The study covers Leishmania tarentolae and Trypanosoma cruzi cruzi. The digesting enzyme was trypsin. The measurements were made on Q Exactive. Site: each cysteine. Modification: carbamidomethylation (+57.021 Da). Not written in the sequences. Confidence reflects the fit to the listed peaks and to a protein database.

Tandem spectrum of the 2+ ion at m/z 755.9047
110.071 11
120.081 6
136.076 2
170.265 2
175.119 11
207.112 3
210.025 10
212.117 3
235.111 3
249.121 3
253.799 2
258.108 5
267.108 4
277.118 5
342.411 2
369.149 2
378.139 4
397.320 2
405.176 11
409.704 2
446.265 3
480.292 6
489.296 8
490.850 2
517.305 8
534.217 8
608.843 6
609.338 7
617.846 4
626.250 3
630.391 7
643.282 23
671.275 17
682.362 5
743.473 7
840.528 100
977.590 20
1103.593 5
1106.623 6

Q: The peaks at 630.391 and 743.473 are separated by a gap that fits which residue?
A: Gap of 113.082 observed, consistent with residue mass 113.084 for leucine or isoleucine (L/I).

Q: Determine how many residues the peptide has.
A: Number of residues: 13.

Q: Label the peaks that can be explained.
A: y1 +R (175.119), y4 +SAL (446.265), y5 +A (517.305), y6 +L (630.391), y7 +L (743.473), y8 +P (840.528), y9 +H (977.590), y9++ (489.296), y10 +E (1106.623), y11++ +Q (617.846), y12++ +E (682.362), b2 +FE (277.118), b3 +Q (405.176), b4 +E (534.217), b5 +H (671.275), y9-H2O++ (480.292), y11-H2O++ (608.843), y11-NH3++ (609.338), a2 (249.121), a5 (643.282), int(EQ) (258.108), int(EH) (267.108), imm. H (110.071), imm. F (120.081)

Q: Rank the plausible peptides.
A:
1) FEQEHPLLASALR, secure

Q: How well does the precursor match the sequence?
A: m/z calculated: 755.9043. Resulting error: +0.6 ppm.

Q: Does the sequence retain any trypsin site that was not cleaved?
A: None.

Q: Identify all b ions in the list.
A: b2, b3, b4 and b5.

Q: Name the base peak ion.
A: That's y8 at m/z 840.528, in other words the last 8 residues (PLLASALR), charge 1+.